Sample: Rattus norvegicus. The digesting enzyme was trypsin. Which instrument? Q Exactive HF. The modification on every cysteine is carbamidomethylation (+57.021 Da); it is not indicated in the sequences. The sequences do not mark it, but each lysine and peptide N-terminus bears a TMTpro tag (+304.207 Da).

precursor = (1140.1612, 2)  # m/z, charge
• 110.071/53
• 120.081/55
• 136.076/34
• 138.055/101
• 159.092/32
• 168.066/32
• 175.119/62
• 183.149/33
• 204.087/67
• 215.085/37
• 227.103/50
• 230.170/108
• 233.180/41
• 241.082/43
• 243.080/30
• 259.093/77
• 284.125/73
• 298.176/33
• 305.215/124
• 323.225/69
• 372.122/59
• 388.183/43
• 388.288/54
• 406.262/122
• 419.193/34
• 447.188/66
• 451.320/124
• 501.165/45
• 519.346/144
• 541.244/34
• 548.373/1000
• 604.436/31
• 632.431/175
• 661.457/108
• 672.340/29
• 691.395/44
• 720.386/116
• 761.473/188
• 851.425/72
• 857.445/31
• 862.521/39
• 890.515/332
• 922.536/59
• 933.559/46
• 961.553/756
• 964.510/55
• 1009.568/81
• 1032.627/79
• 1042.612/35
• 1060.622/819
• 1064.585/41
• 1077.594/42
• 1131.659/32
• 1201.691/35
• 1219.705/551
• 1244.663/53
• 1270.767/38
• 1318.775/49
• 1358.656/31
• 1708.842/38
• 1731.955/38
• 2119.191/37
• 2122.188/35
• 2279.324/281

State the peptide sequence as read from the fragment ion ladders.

The precursor has m/z 1140.1612 and charge 2+, which gives a neutral mass of 2278.308 Da.

Take water plus a proton (19.018) as the start and read the y series from the C-terminus:
y1 451.320: +432.302 = K(+304.21)
y2 548.373: +97.053 = P
y3 661.457: +113.084 = L/I
y5 922.536: +261.079 = a gap, perhaps C(+57.02) + T, or M(+15.99) + N
y6 1009.568: +87.032 = S
y8 1219.705: +210.137 = a gap, perhaps L/I + P
y9 1318.775: +99.070 = V
Final y -> MH+: 960.54 = an unresolved gap

b series (read from the N-terminus; start 1.007, a proton):
b1 406.262: +405.255 = T with the terminal +304.21
b2 519.346: +113.084 = L/I
b3 632.431: +113.085 = L/I
b4 761.473: +129.042 = E
b5 890.515: +129.042 = E
b6 961.553: +71.038 = A
b7 1060.622: +99.069 = V
b9 1270.767: +210.145 = a gap, perhaps L/I + P
b? 1731.955: +461.188 = an unresolved gap
Gap from the last b ion to MH+ - H2O: 529.35 = a gap, perhaps K(+304.21) + P

What the steps support is TLLEEAV[gap 210.145]S[gap 261.079]LPK; they leave the rest open. Mass does not tell L from I, so L stands for either.

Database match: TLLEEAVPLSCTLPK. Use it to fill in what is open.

- PL: calculated 210.137, observed 210.145
- C(cam)T: calculated 261.078, observed 261.079
Peptide mass: 2278.310 Da (calculated).

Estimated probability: 0.99
What each peak is: 241.08 EE-H2O internal | 259.09 EE internal | 298.18 PLS internal | 305.22 whole tag | 406.26 b1 | 451.32 y1 | 519.35 b2 | 548.37 y2 | 604.44 a3 | 632.43 b3 | 661.46 y3 | 672.34 PLSCTL internal | 761.47 b4 | 862.52 a5 | 890.52 b5 | 922.54 y5 | 933.56 a6 | 961.55 b6 | 1009.57 y6 | 1032.63 a7 | 1042.61 b7-H2O | 1060.62 b7 | 1131.66 prec-NH3 2+ | 1201.69 y8-H2O | 1219.71 y8 | 1270.77 b9 | 1318.78 y9 | 1731.96 b13 | 2279.32 prec